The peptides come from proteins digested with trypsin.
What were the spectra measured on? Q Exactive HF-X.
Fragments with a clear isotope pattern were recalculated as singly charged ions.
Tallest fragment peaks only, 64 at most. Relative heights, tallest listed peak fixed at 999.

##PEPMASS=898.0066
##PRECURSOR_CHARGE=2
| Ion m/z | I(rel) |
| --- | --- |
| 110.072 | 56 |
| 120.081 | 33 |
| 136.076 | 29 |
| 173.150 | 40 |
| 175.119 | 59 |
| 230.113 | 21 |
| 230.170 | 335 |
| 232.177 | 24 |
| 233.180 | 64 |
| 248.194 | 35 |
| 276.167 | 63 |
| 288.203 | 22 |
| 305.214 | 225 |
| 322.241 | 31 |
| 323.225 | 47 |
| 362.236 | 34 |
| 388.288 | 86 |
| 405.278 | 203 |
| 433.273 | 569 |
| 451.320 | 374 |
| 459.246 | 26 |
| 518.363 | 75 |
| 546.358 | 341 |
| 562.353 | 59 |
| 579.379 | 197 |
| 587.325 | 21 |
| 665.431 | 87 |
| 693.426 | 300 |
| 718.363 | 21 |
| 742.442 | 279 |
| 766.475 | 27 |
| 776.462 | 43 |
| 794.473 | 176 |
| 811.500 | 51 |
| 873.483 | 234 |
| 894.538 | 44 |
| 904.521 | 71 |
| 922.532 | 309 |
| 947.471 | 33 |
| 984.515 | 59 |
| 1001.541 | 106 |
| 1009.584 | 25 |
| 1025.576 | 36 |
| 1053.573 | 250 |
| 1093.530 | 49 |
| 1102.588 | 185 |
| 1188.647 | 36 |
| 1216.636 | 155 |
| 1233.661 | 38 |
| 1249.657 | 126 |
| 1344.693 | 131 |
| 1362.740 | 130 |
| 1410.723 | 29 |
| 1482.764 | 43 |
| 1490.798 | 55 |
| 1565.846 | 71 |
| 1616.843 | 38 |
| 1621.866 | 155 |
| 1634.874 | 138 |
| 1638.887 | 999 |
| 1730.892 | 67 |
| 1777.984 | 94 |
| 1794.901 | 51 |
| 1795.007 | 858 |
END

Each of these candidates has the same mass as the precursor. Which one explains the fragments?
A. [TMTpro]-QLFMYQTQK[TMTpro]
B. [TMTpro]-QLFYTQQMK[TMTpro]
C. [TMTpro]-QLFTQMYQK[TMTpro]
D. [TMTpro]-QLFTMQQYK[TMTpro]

Candidate C. Ion types: b and y; matched: 10 for A, 8 for B, 16 for C and 12 for D.

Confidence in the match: 99%
Fragment annotation: y1 +K[TMTpro] 451.320; y2 +Q 579.379; y3 +Y 742.442; y4 +M 873.483; y5 +Q 1001.541; y6 +T 1102.588; y7 +F 1249.657; y8 +L 1362.740; b1 +[TMTpro]-Q 433.273; b2 +L 546.358; b3 +F 693.426; b4 +T 794.473; b5 +Q 922.532; b6 +M 1053.573; b7 +Y 1216.636; b8 +Q 1344.693; y2-NH3 562.353; y5-NH3 984.515; b4-H2O 776.462; b5-H2O 904.521; a1 405.278; a2 518.363; a3 665.431; a4 766.475; a5 894.538; a6 1025.576; a7 1188.647; precursor 1795.007; internal-TQ 230.113; immonium F 120.081; immonium Y 136.076; whole tag 305.214